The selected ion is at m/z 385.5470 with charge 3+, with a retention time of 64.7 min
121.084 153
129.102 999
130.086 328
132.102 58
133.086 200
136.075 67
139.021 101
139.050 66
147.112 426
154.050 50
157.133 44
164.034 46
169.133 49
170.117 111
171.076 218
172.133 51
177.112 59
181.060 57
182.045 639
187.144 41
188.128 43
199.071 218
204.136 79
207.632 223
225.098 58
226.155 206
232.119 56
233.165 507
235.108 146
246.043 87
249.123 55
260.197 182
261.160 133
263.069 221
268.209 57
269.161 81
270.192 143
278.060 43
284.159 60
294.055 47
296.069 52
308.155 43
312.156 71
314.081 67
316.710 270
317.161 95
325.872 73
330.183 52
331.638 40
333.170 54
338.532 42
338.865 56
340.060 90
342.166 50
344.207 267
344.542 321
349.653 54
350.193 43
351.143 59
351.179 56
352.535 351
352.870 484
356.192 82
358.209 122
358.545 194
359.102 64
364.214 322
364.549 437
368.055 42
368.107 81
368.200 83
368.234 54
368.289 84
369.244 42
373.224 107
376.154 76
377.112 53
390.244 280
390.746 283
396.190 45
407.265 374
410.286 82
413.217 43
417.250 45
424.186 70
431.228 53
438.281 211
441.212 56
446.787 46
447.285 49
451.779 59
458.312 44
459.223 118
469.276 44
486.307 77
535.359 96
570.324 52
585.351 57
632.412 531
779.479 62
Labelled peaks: 129.102 is y1-H2O, 632.412 is y5, 364.549 is parent-CH4SO^3+ M+1, 147.112 is y1, 407.265 is y3, 130.086 is y1-NH3, 364.214 is parent-CH4SO^3+, 390.746 is y6^2+ M+1, 390.244 is y6^2+, 316.710 is y5^2+, 263.069 is b2, 199.071 is b2-CH4SO, 260.197 is y2, 358.209 is int(LFP), 459.223 is b4-CH4SO, 373.224 is int(FPK), 535.359 is y4, 204.136 is y3^2+, 486.307 is int(LFPK), 376.154 is b3, 312.156 is b3-CH4SO, 779.479 is y6, 447.285 is y7^2+ M+1, 446.787 is y7^2+
Proposed sequence: DM(+15.99)LFPKFLK
Reliability: 99%
Modified residues: oxidation on M2 | Formula: C56H87N11O13S | Monoisotopic mass: 1153.6206 Da | Precursor mass error: -1.2 ppm | Backbone bonds with an ion: 7 of 8 | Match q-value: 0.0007 | Protein match: RUS family member 1 (RUSF1, Q96GQ5) | Protein's organism: Homo sapiens | Observed mass: 1153.619 Da | Residues whose order the peaks leave open: D1-M2

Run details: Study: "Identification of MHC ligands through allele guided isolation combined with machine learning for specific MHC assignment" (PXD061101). Origin (species): Homo sapiens. Recorded for this sample: strain: LP-1; material: cell line MHC class I immunopeptides; extract: 50% acetonitrile C18 elution. Which protease was used? None; the peptides were measured undigested. Instrument: Q Exactive, HCD.